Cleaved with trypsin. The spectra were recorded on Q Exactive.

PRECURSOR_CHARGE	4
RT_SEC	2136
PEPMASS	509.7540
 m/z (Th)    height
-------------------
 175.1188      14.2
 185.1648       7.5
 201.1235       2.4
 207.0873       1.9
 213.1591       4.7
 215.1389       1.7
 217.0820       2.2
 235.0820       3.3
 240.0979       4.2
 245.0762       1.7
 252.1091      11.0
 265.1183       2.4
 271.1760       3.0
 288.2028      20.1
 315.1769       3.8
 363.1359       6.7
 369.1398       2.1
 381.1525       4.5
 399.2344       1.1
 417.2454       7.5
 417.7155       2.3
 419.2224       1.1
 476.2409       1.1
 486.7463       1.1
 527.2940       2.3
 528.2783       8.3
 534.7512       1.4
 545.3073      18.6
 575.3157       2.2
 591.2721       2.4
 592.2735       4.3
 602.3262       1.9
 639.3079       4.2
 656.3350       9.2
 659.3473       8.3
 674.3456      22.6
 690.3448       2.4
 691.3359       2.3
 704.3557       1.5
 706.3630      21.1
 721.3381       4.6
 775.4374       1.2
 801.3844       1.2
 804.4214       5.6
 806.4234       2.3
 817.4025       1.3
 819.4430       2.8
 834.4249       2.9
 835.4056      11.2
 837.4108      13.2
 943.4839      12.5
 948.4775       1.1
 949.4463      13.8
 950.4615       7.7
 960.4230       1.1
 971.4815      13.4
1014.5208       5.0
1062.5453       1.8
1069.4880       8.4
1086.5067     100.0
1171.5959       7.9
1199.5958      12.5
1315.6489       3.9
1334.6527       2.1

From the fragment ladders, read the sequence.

The precursor at m/z 509.7540 with charge 4+ has a neutral mass of 2034.987 Da.

Starting from water plus a proton (19.018), the y series reads from the C-terminus:
y1 175.1188: +156.1010 = R
y2 288.2028: +113.0840 = L/I
y3 417.2454: +129.0426 = E
y4 545.3073: +128.0619 = Q
y5 674.3456: +129.0383 = E
y6 837.4108: +163.0652 = Y
What is left from the last y ion to MH+: 1198.58 = a stretch that the mass alone does not identify

b ladder, read from the N-terminal end, beginning with a proton (1.007):
b2 252.1091: +251.1018 = tentatively H + N, order unknown
b3 381.1525: +129.0434 = E
b 721.3381: +340.1856 = a stretch that the mass alone does not identify
b 834.4249: +113.0868 = L/I
b 971.4815: +137.0566 = H
b 1086.5067: +115.0252 = D
b 1199.5958: +113.0891 = L/I

The steps fix [251.1018]E[340.1856]LHDLYEQELR, where a mass stands for residues that they leave open. L = Leu or Ile.

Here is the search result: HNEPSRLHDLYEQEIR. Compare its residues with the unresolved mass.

251.1018 Da is HN, whose residues add up to 251.102.
340.1856 Da is PSR, whose residues add up to 340.186.
The peptide's calculated mass is 2034.987 Da.

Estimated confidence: firm
Annotated peaks:
b9: 1086.5067
y5: 674.3456
int PSRLHD: 706.3630
y2: 288.2028
y4: 545.3073
y1: 175.1188
b8: 971.4815
y6: 837.4108
b10: 1199.5958
a8: 943.4839
b2: 252.1091
y5-H2O: 656.3350
b9-NH3: 1069.4880
y4-NH3: 528.2783
a10: 1171.5959
y3: 417.2454
b6: 721.3381
b3: 381.1525
b2-NH3: 235.0820
y2-NH3: 271.1760
b7: 834.4249
a7: 806.4234
y4-H2O: 527.2940
b7^2: 417.7155
b9-H2O^2: 534.7512
b7-NH3: 817.4025
b13-H2O^2: 801.3844
y3-H2O: 399.2344